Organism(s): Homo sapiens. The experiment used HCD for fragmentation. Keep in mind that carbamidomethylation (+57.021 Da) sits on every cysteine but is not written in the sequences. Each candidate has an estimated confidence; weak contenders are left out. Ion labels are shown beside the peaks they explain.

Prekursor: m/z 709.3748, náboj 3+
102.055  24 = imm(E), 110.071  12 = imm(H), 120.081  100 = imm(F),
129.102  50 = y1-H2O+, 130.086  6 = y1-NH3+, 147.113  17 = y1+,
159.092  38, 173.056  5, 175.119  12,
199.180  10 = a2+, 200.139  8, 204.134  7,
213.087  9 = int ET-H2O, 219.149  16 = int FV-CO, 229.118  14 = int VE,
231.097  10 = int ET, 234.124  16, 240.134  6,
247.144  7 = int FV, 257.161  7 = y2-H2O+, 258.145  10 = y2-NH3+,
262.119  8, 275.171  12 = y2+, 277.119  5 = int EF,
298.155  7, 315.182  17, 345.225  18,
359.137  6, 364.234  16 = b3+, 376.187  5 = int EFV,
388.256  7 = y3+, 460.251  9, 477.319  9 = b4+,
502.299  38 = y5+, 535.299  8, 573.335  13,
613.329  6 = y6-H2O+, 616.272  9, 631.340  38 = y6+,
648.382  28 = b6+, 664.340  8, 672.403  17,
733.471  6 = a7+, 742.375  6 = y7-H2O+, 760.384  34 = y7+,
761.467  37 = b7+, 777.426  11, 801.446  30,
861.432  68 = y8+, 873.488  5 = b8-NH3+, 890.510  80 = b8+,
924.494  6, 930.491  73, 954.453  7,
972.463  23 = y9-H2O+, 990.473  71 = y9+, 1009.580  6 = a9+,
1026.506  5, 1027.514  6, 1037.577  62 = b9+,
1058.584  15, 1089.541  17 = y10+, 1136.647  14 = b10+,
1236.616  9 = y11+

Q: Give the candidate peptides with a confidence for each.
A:
* ILHLGNIEFVETEEGGLQK	99%

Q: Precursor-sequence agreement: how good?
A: The calculated m/z comes out at 709.3758, for an error of -1.4 ppm.

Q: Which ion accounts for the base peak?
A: Assignment for m/z 120.081: imm(F), i.e. the immonium ion of phenylalanine.

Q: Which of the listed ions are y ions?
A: y1, y2, y3, y5, y6, y7, y8, y9, y10 and y11.

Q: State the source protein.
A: Unconventional myosin-Ig (MYO1G, B0I1T2), residues 279 to 297.